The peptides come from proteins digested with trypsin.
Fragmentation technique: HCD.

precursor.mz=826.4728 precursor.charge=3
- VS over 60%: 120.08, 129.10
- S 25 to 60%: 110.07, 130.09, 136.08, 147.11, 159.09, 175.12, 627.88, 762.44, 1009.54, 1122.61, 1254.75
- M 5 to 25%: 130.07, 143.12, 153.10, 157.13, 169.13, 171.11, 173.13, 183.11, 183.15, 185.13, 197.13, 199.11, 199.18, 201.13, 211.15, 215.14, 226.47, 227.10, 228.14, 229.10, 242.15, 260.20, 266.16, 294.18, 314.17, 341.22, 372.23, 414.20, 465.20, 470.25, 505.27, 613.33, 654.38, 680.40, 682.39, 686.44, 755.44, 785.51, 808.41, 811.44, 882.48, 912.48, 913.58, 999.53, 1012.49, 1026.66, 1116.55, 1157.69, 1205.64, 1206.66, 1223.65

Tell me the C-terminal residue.
K (lysine).

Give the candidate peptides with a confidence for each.
KHIGMIAGGSGITPMLQVIEAILK
Confidence: confident
Other possibilities: none

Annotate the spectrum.
y1 = 147.11, y2 = 260.20, y6 = 686.44, y7 = 785.51, y8 = 913.58, y9 = 1026.66, y10 = 1157.69, y11 = 1254.75, y11^2 = 627.88, b2 = 266.16, b6 = 680.40, b11 = 1009.54, b11^2 = 505.27, b12 = 1122.61, b13 = 1223.65, y1-H2O = 129.10, y1-NH3 = 130.09, b13-H2O = 1205.64, internal IAG = 242.15, internal IEA = 314.17, internal LQV = 341.22, internal PMLQ = 470.25, imm. H = 110.07, b13-H2O+i = 1206.66

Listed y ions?
y1, y2, y6, y7, y8, y9, y10 and y11.

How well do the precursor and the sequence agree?
Against the calculated m/z of 826.4709, the error is +2.3 ppm.